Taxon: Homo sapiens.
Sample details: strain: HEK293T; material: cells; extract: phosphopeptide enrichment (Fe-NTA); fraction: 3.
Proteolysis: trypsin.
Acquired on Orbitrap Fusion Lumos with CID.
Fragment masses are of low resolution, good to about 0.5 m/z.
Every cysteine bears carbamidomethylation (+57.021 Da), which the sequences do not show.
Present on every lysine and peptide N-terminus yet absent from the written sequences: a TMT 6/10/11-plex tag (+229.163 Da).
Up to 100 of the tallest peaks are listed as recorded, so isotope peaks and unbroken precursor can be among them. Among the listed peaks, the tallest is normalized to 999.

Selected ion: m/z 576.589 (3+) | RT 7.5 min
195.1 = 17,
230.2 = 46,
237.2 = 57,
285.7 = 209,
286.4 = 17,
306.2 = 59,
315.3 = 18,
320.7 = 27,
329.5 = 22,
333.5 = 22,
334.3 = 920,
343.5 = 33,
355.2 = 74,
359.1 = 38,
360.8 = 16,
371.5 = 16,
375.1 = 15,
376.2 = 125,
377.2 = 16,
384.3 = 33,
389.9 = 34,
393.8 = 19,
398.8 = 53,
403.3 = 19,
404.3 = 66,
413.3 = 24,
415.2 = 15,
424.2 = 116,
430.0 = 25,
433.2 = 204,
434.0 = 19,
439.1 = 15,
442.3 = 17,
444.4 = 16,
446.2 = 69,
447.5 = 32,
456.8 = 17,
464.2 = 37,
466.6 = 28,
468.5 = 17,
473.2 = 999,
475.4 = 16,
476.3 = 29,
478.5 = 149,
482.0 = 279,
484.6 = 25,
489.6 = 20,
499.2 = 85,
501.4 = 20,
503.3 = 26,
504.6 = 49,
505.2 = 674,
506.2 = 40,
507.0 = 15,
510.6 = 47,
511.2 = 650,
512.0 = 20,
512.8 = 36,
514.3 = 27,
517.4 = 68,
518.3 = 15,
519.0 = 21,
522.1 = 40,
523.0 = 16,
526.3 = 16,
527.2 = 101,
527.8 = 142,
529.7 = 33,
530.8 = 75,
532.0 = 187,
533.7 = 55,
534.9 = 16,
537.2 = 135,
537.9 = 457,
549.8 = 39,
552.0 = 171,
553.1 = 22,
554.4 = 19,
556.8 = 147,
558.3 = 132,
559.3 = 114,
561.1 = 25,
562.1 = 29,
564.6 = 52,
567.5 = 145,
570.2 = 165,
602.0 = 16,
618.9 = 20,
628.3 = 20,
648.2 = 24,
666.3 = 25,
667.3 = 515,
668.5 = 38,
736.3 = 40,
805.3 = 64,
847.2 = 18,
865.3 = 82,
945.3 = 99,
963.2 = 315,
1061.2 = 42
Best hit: no confident match
Precursor neutral mass: 1726.745 Da